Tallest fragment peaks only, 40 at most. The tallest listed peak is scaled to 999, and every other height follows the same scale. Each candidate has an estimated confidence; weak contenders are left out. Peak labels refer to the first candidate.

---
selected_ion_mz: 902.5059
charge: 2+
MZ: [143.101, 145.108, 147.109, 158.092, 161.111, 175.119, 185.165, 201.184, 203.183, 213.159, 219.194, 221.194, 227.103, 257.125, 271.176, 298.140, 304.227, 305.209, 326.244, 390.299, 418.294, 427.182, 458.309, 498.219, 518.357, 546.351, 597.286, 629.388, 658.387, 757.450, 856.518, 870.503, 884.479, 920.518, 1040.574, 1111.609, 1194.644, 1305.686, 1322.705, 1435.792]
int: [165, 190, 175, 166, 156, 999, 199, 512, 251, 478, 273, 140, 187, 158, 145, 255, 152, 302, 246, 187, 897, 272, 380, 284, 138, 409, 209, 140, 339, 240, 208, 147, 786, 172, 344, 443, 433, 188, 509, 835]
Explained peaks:
| m/z | ion |
|---|---|
| 175.119 | y1 +R |
| 458.309 | y4 +AVI |
| 658.387 | y6 +AE |
| 884.479 | y8 +PE |
| 1040.574 | y10 +GV |
| 1111.609 | y11 +A |
| 418.294 | b1 +[iTRAQ8plex]-L |
| 546.351 | b2 +Q |
| 920.518 | b6 |
| 158.092 | y1-NH3 |
| 271.176 | y2-NH3 |
| 1194.644 | y12-CH4SO |
| 1322.705 | y13-CH4SO |
| 629.388 | b3-CH4SO |
| 757.450 | b5-CH4SO |
| 856.518 | b6-CH4SO |
| 390.299 | a1 |
| 518.357 | a2 |
| 870.503 | parent-CH4SO 2+ |
| 185.165 | int. VI-CO |
| 213.159 | int. VI |
| 227.103 | int. PE |
| 298.140 | int. PEA |
| 427.182 | int. PEAE |
| 498.219 | int. PEAEA |
| 597.286 | int. PEAEAV |
Best hit: [iTRAQ8plex]-LQM[Oxidation]AGVPEAEAVIR
How sure: 99%
Mods: an iTRAQ 8-plex tag on the N-terminus and oxidation on M3
Chemical formula: C71[13C]7H134N21[15N]O24S
Theoretical neutral mass: 1802.9867 Da
Precursor mass error: +5.8 ppm
Matched intensity: 71%
Bonds covered: 8 of 13
From protein: Uncharacterized protein (PTTT1_LOCUS15536, A0A8J9X274)
Location: 141-154
Taxon: Phaeodactylum tricornutum
Residues the ladder does not order: G5-V6, P7-E8, A9-E10, A11-I13

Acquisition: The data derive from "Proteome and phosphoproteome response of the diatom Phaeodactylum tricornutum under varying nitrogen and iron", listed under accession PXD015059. Organism of origin: Phaeodactylum tricornutum. The sample: material: cells. The protein sample was treated with trypsin for digestion. The mass spectrometer used for acquisition was LTQ Orbitrap Velos.